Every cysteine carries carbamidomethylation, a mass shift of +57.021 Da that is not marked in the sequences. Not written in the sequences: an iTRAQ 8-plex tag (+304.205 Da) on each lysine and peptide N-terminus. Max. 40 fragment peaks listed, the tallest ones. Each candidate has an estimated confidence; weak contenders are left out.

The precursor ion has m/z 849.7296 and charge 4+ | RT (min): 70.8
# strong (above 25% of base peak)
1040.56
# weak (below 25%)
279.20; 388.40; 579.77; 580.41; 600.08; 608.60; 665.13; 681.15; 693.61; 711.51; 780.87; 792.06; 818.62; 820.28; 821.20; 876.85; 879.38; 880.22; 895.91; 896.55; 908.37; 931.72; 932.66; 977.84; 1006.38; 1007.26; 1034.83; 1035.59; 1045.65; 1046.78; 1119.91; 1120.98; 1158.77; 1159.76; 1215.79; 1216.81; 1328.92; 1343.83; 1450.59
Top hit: AITDIINIGIGGSDLGPLM[+15.9949]VTEALKPY
Est. probability: 0.85
Competing matches: AITDIINIGIGGSDLGP[+15.9949]LMVTEALKPY 0.15
Elemental formula: C139[13C]14H255N35[15N]2O46S
Theoretical neutral mass: 3394.8883 Da
Matched intensity: 50%
Cleavages seen: 13 of 26
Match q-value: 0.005
Precursor neutral mass: 3394.889 Da
Specificity: one end was not made by the enzyme
Peak identities (first sequence): y2+ 279.20, y3+ 711.51, y12++ 820.28, y13++ 876.85, y15++ 977.84, y16++ 1006.38, y17++ 1034.83, y19++ 1119.91, b5+ 818.62, b6+ 931.72, b7+ 1045.65, b8+ 1158.77, b9+ 1215.79, b9++ 608.60, b10+ 1328.92, b10++ 665.13, b16++ 908.37, b6+ M+1 932.66, b7+ M+1 1046.78, b8+ M+1 1159.76, b9+ M+1 1216.81

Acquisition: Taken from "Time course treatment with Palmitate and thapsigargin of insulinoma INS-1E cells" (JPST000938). Species: Rattus rattus. Experimental condition: material: INS-1E insulinoma cells; strain: INS-1E. Enzyme: trypsin. Mass spectrometer LTQ Orbitrap Velos, fragmentation CID. Low-resolution MS/MS; allow 0.5 m/z on fragment masses.